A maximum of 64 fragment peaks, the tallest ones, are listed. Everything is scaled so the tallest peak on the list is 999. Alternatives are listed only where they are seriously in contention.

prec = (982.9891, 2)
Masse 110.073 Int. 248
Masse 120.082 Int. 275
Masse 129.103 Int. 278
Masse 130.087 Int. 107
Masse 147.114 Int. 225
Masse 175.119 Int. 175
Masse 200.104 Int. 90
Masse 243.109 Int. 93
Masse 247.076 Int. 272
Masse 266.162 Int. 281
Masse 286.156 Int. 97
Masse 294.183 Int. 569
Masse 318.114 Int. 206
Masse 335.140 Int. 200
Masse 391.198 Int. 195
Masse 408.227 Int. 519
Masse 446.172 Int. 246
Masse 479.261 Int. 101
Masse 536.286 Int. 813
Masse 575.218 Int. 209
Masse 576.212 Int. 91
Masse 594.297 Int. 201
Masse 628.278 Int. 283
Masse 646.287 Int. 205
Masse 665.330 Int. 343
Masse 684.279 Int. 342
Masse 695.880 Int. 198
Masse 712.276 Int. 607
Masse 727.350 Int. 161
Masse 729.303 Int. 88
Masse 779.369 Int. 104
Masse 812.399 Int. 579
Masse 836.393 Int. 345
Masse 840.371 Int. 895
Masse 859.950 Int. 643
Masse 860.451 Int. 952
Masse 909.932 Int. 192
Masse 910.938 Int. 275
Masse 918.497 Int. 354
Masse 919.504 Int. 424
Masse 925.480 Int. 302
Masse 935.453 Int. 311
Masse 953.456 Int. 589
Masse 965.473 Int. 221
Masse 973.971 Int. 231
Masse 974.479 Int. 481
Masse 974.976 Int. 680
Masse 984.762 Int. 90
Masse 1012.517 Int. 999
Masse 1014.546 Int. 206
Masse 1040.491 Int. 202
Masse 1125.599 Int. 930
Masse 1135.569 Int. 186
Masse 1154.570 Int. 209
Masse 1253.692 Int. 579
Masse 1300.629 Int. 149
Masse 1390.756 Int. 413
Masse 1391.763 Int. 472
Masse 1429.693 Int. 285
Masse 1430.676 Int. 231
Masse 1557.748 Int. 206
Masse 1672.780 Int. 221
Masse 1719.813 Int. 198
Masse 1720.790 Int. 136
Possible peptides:
1) MDAQEHKISLFEGANFK: almost certain, 99%
Modified residues: none; Monoisotopic mass: 1963.9462 Da; Intensity explained: 81%; Bonds covered: 15 of 16; Protein match: Beta-crystallin B1 (CRYBB1, P53674); Observed mass: 1963.964 Da; Order taken from the database: M1-D2
Assigned peaks: imm(H) (110.073), imm(F) (120.082), y1-H2O (129.103), y1-NH3 (130.087), y1 (147.114), internal AQ (200.104), internal GAN (243.109), b2 (247.076), internal HK (266.162), y2 (294.183), b3 (318.114), y3-NH3 (391.198), y3 (408.227), b4 (446.172), y4 (479.261), y5 (536.286), b5 (575.218), y6 (665.330), a6 (684.279), y12++ (695.880), b6 (712.276), b14++ (779.369), y7 (812.399), b15++ (836.393), b7 (840.371), y15++ (859.950), y15++ isotope (860.451), b16++ (909.932), y8 (925.480), b8-H2O (935.453), b8 (953.456), precursor-H2O++ (973.971), precursor-NH3++ (974.479), precursor-NH3++ isotope (974.976), y9 (1012.517), b9 (1040.491), y10 (1125.599), b10-H2O (1135.569), y11 (1253.692), b11 (1300.629), y12 (1390.756), y12 isotope (1391.763), b12 (1429.693), b14 (1557.748)

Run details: Organism(s): Homo sapiens. Protease for the digest: trypsin. Note that fragmentation was by HCD.